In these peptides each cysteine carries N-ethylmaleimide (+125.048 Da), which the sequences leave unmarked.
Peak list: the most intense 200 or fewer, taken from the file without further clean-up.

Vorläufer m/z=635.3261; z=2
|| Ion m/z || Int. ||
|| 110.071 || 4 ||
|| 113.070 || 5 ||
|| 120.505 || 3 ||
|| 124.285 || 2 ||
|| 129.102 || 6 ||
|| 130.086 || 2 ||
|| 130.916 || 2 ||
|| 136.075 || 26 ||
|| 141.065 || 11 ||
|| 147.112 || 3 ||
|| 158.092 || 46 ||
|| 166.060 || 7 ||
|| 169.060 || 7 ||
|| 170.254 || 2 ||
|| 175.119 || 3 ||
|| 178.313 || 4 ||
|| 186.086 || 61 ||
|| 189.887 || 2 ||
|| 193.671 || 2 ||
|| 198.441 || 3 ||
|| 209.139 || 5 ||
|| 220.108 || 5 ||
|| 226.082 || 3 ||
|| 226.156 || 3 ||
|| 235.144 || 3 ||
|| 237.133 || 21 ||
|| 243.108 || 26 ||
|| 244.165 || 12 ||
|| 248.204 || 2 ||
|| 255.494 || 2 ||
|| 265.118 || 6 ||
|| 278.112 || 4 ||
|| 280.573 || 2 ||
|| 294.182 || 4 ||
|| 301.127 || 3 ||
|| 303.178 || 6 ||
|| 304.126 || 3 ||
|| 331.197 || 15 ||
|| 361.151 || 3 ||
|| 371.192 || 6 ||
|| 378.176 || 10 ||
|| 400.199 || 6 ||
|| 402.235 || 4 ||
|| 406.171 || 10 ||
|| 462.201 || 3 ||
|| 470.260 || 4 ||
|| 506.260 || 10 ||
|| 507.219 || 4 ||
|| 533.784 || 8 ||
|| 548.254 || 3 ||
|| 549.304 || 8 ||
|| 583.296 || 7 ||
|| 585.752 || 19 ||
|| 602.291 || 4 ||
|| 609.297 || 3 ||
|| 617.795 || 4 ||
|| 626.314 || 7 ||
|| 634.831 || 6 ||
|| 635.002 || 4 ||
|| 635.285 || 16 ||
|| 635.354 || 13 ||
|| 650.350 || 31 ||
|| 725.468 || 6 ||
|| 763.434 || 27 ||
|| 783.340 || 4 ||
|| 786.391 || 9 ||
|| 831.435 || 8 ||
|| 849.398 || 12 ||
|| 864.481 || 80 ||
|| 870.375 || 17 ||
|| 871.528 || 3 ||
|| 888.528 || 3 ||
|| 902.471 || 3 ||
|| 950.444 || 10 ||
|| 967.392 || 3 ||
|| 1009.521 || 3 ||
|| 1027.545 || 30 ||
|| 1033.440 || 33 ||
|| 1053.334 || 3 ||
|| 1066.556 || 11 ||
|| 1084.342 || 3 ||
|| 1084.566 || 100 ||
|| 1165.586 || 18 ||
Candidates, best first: {"NAGYTITFASPK": "99%"}
Formula: C58H88N14O18 | Calculated monoisotopic mass: 1268.6401 Da | Explained intensity: 60% | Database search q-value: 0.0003 | Observed mass: 1268.638 Da | Order not fixed by the main ion series: N1-A2
Peak identities:
| m/z | ion |
|---|---|
| 147.112 | y1 |
| 244.165 | y2 |
| 331.197 | y3 |
| 402.235 | y4 |
| 549.304 | y5 |
| 650.350 | y6 |
| 763.434 | y7 |
| 864.481 | y8 |
| 1027.545 | y9 |
| 1084.566 | y10 |
| 186.086 | b2 |
| 243.108 | b3 |
| 406.171 | b4 |
| 507.219 | b5 |
| 129.102 | y1-H2O |
| 130.086 | y1-NH3 |
| 226.156 | y2-H2O |
| 1066.556 | y10-H2O |
| 533.784 | y10-H2O(2+) |
| 169.060 | b2-NH3 |
| 226.082 | b3-NH3 |
| 602.291 | b6-H2O |
| 158.092 | a2 |
| 378.176 | a4 |
| 265.118 | int YT |
| 136.075 | imm Y |
Probably co-isolated: VHYSSMFDAGR (2+, m/z 635.29): y1 175.119, b2 237.133, y3 303.178, b3 400.199, y7 783.340, y8 870.375, b8 967.392, y9 1033.440

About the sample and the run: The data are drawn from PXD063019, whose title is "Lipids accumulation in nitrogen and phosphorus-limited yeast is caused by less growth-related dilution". Species in the dataset: Yarrowia lipolytica and Rhodotorula toruloides. Sample details: strain: IFO0880; material: cells; method: label-free data-dependent acquisition, Orbitrap Fusion Lumos. The proteins had been digested by trypsin. Fragmentation by HCD.